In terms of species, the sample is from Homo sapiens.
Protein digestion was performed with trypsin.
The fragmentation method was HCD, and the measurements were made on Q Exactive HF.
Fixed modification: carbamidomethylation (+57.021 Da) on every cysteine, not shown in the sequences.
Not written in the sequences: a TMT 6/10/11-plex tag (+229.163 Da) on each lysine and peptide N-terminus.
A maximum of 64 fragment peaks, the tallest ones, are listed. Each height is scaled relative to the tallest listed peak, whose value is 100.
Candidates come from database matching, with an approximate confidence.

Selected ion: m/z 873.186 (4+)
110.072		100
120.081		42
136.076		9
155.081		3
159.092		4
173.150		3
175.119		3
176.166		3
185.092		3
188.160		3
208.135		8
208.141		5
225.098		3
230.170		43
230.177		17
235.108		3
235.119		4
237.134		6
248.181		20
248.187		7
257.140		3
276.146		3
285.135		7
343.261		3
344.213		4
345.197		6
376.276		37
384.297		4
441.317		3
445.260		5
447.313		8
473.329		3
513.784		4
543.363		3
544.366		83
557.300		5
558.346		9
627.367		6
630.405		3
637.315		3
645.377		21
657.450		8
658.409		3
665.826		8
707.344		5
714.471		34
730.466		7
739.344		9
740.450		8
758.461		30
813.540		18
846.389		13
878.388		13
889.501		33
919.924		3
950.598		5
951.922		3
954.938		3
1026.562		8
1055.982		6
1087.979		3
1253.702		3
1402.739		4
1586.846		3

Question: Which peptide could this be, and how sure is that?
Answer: NTLSLMHSCGM(ox)YDFSGQFAFHVGLPAK - high, 99%

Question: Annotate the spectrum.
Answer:
110.07: H immonium
120.08: F immonium
136.08: Y immonium
225.10: int(HS)
230.17: intact tag
235.11: int(FS)
237.13: int(HV)
257.14: int(FH-28)
285.14: int(FH)
344.21: b1
376.28: y1
445.26: b2
447.31: y2
513.78: b7^2
544.37: y3
557.30: b8^2
558.35: b3
627.37: b4-18
637.32: b9^2
645.38: b4
657.45: y4
665.83: b10^2
714.47: y5
730.47: a5
739.34: b11^2
740.45: b5-18
758.46: b5
813.54: y6
878.39: b13^2
889.50: b6
950.60: y7
951.92: b14^2
1026.56: b7
1087.98: b17^2

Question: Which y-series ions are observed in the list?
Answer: y1, y2, y3, y4, y5, y6 and y7.

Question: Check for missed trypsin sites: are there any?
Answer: Zero.

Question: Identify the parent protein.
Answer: Glutaminase kidney isoform, mitochondrial (GLS, O94925), residues 455 to 481; number of other genes with the same peptide: 1.

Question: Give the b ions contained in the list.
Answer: b1, b2, b3, b4, b5, b6, b7, b8, b9, b10, b11, b13, b14 and b17.